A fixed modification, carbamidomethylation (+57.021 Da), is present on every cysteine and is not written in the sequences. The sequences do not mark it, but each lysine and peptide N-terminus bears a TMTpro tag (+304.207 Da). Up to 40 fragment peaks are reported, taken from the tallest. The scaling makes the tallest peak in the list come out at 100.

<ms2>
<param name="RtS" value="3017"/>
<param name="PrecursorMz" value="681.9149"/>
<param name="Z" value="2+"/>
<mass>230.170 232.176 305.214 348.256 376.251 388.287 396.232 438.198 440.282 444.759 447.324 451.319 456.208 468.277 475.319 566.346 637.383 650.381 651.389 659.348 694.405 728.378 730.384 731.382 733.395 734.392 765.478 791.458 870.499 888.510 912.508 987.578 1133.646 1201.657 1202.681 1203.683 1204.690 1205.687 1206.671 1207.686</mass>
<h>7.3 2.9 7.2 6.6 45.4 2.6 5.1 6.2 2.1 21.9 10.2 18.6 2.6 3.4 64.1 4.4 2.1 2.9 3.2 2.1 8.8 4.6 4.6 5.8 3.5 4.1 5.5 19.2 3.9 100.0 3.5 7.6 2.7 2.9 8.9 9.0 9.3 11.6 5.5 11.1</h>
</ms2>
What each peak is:
y1 +K 451.319
y2 +D 566.346
y3 +A 637.383
y4 +G 694.405
y5 +P 791.458
y5^2+ 396.232
y6 +P 888.510
y6^2+ 444.759
y7 +V 987.578
b1 +A 376.251
b2 +V 475.319
b7 912.508
y6-H2O 870.499
a1 348.256
a2 447.324
int PPGAD 438.198
intact tag 305.214
Best candidate: AVPPGADK, near certain, 99%
Elemental formula: C49[13C]14H105N11[15N]4O17
Monoisotopic mass: 1361.8164 Da
Precursor mass error: -0.8 ppm
Intensity explained: 74%
Cleavages seen: 7 of 7
Protein match: Small ribosomal subunit protein eS10 (RPS10, P46783)
Location: 131-138
Taxon: Homo sapiens
Measured neutral mass: 1361.815 Da
Termini: one end was not made by the enzyme
Order taken from the database: none

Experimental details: Origin (species): Homo sapiens. Recorded for this sample: strain: GSC456; material: glioblastoma stem cells; health: glioblastoma; fraction: 04. Digestion protease: trypsin. Run on Orbitrap Fusion Lumos, fragmented with HCD.